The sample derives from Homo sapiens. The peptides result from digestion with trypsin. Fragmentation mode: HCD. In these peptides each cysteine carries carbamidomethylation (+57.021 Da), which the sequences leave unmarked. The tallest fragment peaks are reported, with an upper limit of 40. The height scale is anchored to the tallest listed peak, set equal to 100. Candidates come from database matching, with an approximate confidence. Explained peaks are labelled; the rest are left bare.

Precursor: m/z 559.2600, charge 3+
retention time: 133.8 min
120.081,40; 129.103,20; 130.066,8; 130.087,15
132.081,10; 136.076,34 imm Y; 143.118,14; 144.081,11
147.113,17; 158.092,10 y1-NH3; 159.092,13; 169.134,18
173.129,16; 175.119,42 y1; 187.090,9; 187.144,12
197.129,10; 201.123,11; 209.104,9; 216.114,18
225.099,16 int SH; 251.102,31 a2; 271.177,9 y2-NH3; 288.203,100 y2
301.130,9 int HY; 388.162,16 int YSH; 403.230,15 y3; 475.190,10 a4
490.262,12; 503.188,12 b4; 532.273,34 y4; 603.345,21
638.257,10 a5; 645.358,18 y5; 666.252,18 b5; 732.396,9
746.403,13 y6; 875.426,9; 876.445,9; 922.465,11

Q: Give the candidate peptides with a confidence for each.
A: DYSHYYTTIQ[+0.9840]DLR - 0.99